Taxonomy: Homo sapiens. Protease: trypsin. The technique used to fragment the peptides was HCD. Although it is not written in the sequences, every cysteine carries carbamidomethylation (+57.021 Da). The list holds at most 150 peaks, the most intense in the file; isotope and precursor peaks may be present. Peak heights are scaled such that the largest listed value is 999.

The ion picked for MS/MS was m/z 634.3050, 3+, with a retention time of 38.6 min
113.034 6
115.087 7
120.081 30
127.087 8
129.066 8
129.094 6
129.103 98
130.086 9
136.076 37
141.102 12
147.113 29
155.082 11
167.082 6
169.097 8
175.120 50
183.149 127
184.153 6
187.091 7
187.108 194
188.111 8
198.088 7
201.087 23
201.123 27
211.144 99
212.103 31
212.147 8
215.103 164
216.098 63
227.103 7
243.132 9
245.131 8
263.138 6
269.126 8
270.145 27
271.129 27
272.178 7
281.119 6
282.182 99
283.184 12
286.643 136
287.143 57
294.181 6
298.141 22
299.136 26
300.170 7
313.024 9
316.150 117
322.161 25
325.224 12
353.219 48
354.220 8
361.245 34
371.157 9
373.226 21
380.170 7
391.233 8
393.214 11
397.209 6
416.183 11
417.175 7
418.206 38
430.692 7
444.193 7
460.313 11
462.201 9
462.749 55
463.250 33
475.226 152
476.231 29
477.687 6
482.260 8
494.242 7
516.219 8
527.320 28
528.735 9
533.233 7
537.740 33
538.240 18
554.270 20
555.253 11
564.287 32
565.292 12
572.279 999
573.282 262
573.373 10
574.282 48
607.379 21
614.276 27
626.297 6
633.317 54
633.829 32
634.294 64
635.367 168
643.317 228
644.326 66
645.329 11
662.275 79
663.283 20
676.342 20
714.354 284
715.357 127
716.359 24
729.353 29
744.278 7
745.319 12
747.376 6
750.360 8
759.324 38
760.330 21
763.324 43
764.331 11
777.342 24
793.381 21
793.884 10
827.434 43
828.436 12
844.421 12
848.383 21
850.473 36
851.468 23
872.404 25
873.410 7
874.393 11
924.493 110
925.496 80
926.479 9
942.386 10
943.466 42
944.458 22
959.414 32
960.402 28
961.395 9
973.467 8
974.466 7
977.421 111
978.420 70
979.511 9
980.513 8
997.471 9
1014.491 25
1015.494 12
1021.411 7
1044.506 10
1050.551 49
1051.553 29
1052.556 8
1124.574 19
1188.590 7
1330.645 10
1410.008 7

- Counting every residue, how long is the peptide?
  It has 19 residues.

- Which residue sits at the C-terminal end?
  Arginine [R].

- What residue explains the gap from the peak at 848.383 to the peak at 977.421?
  gap=129.038; residue=glutamate (E); residue mass=129.043

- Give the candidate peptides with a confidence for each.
  N(+0.98)VTPNSYAEPLAAPGGGER
Confidence in the match: almost certain, 99%
Alternatives: none in contention

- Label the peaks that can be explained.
  175.120 y1, 418.206 y4, 475.226 y5, 572.279 y6, 286.643 y6++, 643.317 y7, 322.161 y7++, 714.354 y8, 827.434 y9, 924.493 y10, 462.749 y10++, 1124.574 y12, 793.381 y16++, 215.103 b2, 316.150 b3, 614.276 b6, 777.342 b7, 848.383 b8, 977.421 b9, 554.270 y6-H2O, 555.253 y6-NH3, 298.141 b3-H2O, 759.324 b7-H2O, 959.414 b9-H2O, 960.402 b9-NH3, 187.108 a2, 127.087 internal PG-CO, 141.102 internal AP-CO, 155.082 internal PG, 169.097 internal AP, 183.149 internal PL-CO, 201.087 internal AE, 201.123 internal VT, 211.144 internal PL, 212.103 internal PN, 227.103 internal EP, 269.126 internal PGGG, 282.182 internal PLA, 299.136 internal PNS, 353.219 internal PLAA, 462.201 internal PNSY, 533.233 internal PNSYA, 662.275 internal PNSYAE, 136.076 imm. Y, 184.153 internal PL-CO 13C, 188.111 a2 13C, 212.147 internal PL 13C, 283.184 internal PLA 13C, 287.143 y6++ 13C, 354.220 internal PLAA 13C, 463.250 y10++ 13C, 476.231 y5 13C, 573.282 y6 13C, 574.282 y6 13C2, 644.326 y7 13C, 645.329 y7 13C2, 663.283 internal PNSYAE 13C, 715.357 y8 13C, 716.359 y8 13C2, 760.330 b7-H2O 13C, 793.884 y16++ 13C, 828.436 y9 13C, 925.496 y10 13C, 978.420 b9 13C

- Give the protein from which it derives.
  Homeobox protein Hox-C10 (HOXC10, Q9NYD6), residues 6 to 24.

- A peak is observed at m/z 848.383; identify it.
  m/z 848.383 represents b8, namely the first 8 residues (NVTPNSYA), charge 1+.